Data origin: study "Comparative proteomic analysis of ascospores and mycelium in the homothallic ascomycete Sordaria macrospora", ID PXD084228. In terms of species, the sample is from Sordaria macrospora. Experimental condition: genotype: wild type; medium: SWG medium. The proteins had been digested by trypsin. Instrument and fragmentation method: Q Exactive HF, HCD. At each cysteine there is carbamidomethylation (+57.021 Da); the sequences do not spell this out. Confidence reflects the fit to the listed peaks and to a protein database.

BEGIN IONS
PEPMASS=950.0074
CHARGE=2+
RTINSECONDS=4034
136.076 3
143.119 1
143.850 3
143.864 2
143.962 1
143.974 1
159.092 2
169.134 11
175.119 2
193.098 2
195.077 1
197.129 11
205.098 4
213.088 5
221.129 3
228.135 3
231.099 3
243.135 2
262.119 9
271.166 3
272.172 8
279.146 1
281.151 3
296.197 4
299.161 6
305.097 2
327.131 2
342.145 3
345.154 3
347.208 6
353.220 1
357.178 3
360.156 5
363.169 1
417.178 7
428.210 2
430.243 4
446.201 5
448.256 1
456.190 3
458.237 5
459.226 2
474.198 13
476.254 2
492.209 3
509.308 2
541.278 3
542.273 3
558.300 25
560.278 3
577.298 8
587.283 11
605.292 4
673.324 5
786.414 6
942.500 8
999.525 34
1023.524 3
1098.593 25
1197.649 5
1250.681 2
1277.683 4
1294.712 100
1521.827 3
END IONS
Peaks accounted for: 1294.712 y13 | 999.525 y10 | 1098.593 y11 | 558.300 y5 | 474.198 b5-H2O | 169.134 PV-CO internal | 197.129 PV internal | 587.283 b6-H2O | 262.119 FGG internal | 942.500 y9 | 577.298 a6 | 272.172 y2 | 417.178 b4-H2O | 786.414 y7 | 213.088 b2-H2O | 360.156 b3-H2O | 1197.649 y12 | 673.324 y6 | 296.197 PVV internal | 1277.683 y13-NH3 | 205.098 FG internal | 605.292 b6 | 430.243 y4 | 1521.827 y16 | 228.135 GGL internal | 541.278 y5-NH3 | 231.099 b2 | 492.209 b5 | 357.178 LDQ internal | 509.308 PVVGGV internal | 175.119 y1 | 353.220 PVVG internal | 363.169 TFGG internal
Call: ETFGGLPVVGGVLDQGTPR
Confidence: 0.99
Lower-ranked matches: none
Precursor mass error: +5.5 ppm; Intensity explained: 81%; Source protein: FAD/NAD(P)-binding domain-containing protein (SMACR_07747, A0A8S8ZJ76)